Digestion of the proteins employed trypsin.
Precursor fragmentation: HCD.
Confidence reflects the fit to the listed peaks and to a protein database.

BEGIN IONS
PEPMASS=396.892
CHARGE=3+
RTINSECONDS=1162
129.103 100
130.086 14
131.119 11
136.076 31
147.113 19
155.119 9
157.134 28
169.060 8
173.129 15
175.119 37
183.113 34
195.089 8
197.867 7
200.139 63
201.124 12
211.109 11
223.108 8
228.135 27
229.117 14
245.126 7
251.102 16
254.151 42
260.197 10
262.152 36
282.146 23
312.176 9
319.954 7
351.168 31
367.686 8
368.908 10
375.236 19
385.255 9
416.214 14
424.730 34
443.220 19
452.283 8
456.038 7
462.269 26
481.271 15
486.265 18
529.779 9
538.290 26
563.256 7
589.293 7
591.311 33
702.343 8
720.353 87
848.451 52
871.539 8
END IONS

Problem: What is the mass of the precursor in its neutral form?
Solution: Multiplying (m/z − 1.00728) by 3 gives a neutral mass of 1187.654 Da.

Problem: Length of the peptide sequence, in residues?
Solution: The peptide is 10 residues long.

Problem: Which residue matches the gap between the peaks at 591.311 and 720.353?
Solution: Observed difference: 129.042. Matching residue: glutamate (E). Residue mass: 129.043.

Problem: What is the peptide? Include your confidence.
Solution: LNIKEESISR, 99%

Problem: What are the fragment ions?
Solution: {"y6": 720.35, "a2": 200.14, "y7": 848.45, "y1": 175.12, "y2": 262.15, "y7 2+": 424.73, "internal-SI-H2O": 183.11, "y5": 591.31, "b2": 228.14, "y4": 462.27, "y9 2+": 538.29, "y3": 375.24, "internal-SI-CO": 173.13, "y8 2+": 481.27, "y7-NH3 2+": 416.21, "internal-SI": 201.12, "b2-NH3": 211.11, "y9-NH3 2+": 529.78, "b4-NH3": 452.28, "y6-H2O": 702.34, "y2-NH3": 245.13}

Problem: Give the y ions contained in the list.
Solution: y1, y2, y3, y4, y5, y6, y7, y8 and y9.

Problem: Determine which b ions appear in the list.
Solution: b2.

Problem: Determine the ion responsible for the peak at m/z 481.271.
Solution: The peak at m/z 481.271 comes from y8 2+, that is, the last 8 residues (IKEESISR), charge 2+.